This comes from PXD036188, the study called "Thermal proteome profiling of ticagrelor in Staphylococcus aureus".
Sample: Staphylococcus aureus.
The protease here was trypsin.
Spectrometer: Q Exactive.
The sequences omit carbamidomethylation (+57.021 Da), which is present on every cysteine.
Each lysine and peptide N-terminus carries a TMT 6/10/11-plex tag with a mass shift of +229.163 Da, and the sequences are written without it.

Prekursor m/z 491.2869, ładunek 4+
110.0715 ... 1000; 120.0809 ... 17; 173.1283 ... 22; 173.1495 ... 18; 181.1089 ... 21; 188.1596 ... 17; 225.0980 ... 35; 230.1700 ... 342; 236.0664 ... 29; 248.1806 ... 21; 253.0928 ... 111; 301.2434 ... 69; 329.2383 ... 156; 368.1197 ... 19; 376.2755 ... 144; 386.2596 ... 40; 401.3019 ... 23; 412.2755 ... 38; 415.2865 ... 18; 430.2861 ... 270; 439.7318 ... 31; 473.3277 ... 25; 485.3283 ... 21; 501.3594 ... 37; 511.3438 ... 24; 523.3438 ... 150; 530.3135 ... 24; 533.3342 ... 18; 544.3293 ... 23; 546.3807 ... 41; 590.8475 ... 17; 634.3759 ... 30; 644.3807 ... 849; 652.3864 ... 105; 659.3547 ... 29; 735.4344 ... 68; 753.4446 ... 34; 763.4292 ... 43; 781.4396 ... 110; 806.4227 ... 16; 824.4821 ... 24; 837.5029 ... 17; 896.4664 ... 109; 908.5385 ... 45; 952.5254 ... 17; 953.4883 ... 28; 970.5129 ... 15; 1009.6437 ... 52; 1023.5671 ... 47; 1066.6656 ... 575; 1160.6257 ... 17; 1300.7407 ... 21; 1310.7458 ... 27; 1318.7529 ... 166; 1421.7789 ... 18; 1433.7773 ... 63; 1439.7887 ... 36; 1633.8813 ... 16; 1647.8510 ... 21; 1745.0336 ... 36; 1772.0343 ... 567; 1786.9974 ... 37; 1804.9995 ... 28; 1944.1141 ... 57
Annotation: [(376.2755, "y1"), (523.3438, "y2"), (652.3864, "y3"), (1009.6437, "y4"), (1066.6656, "y5"), (1318.7529, "y7"), (1433.7773, "y8"), (1633.8813, "y10"), (329.2383, "b1"), (430.2861, "b2"), (644.3807, "b4"), (781.4396, "b5"), (896.4664, "b6"), (953.4883, "b7"), (1310.7458, "b8"), (1439.7887, "b9"), (634.3759, "y3-H2O"), (1300.7407, "y7-H2O"), (412.2755, "b2-H2O"), (511.3438, "b3-H2O"), (763.4292, "b5-H2O"), (439.7318, "b6-H2O++"), (1421.7789, "b9-H2O"), (301.2434, "a1"), (501.3594, "a3"), (753.4446, "a5"), (225.0980, "DH-CO internal"), (253.0928, "DH internal"), (368.1197, "DHD internal"), (415.2865, "GK internal"), (530.3135, "DGK internal"), (544.3293, "GKE internal"), (659.3547, "DGKE internal"), (110.0715, "imm H"), (120.0809, "imm F"), (230.1700, "intact tag")]
Candidates:
- VTVDHDGKEFK (99%)
Theoretical neutral mass: 1961.1191 Da
Precursor mass error: -0.3 ppm
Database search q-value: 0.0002
From protein: ATP-dependent Clp protease ATP-binding subunit ClpC (clpC, Q99W78)
Residues: 792-802
Precursor neutral mass: 1961.118 Da